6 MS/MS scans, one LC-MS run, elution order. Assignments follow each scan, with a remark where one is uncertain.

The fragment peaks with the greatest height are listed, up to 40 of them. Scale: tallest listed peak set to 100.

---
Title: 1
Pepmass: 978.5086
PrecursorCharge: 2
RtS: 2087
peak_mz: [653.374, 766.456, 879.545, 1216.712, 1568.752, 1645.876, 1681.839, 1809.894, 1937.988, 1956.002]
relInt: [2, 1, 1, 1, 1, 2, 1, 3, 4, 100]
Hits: not identified

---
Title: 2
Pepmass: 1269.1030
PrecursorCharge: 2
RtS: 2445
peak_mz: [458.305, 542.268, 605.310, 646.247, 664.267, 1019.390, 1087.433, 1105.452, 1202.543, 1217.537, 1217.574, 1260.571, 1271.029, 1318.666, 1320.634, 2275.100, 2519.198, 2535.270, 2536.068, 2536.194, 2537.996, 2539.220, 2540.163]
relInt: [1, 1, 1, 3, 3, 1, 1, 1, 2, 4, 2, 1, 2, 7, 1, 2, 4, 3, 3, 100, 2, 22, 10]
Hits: no confident match

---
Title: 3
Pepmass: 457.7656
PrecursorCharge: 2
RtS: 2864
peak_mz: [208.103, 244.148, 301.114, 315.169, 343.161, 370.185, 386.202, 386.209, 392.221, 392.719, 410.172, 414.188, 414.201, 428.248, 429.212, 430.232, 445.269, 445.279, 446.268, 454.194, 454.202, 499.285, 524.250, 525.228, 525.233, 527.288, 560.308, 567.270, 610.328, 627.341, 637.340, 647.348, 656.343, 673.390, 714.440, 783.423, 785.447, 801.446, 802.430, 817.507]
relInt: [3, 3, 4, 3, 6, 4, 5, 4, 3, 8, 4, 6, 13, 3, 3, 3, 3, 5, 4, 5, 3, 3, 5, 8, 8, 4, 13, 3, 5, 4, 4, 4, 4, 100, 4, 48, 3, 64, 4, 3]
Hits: none found

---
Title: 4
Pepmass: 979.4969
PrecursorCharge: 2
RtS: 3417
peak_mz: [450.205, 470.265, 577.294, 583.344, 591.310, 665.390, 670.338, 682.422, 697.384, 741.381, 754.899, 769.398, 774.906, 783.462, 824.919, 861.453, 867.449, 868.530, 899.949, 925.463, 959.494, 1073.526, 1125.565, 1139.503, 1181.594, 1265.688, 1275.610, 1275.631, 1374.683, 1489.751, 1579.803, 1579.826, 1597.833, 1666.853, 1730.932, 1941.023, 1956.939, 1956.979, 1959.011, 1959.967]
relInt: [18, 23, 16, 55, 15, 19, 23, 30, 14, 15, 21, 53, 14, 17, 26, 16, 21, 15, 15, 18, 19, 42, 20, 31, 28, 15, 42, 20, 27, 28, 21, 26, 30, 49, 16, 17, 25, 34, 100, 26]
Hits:
  SFEGKDIAFVSISLDSDK | 25%
  NLNIEIENIHKEYSNK | 25%
Another sequence also explains some of the peaks.
Annotated peaks, taking the likeliest candidate:
m/z 577.294: y5
m/z 591.310: y11^2+
m/z 769.398: y14^2+
m/z 1181.594: b11

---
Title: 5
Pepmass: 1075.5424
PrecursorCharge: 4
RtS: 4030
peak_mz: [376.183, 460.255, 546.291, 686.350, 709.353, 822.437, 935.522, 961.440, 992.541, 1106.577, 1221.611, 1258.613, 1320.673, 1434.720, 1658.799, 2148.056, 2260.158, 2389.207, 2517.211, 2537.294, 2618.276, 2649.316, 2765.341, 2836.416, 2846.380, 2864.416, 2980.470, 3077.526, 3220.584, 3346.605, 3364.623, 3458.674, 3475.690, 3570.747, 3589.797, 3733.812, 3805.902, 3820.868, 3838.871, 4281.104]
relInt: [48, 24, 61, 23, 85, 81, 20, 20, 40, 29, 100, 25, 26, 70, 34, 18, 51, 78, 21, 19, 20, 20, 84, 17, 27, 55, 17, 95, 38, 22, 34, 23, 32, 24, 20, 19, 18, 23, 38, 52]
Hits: not identified
Several fragments fit a peptide of similar m/z: VFNVSDNANPSLISEAIFNKVEFNDVNVDNGILYAVGGDK, charge 4, m/z 1075.29; its peaks: y4 376.183, b4 460.255, y6 546.291, y7 709.353, y8 822.437, y9 935.522, b9 961.440, y10 992.541, y11 1106.577, y12 1221.611, b12 1258.613, y13 1320.673, y14 1434.720, b16 1658.799, b21 2260.158, b22 2389.207, b25 2765.341, b26 2864.416, b28 3077.526, b33 3589.797, y36 3838.871

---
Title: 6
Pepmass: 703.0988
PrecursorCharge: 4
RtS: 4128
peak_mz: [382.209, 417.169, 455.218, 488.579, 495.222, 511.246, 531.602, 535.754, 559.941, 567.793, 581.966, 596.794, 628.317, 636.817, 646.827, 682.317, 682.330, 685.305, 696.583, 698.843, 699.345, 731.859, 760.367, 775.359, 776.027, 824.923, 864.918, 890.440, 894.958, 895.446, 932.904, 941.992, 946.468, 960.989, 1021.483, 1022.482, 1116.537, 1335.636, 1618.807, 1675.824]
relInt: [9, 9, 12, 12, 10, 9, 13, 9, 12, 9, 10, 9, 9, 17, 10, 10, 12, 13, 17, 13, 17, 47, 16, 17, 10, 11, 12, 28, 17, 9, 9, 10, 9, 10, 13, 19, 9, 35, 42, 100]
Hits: no peptide assigned

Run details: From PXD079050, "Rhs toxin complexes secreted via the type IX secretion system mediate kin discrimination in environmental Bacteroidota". organism=Chryseobacterium nematophagum. Conditions of this sample: material: culture supernatant (secreted proteins); genotype: wild type; time: overnight culture; extract: TCA precipitation. Cleavage enzyme: trypsin. Data were collected on timsTOF HT.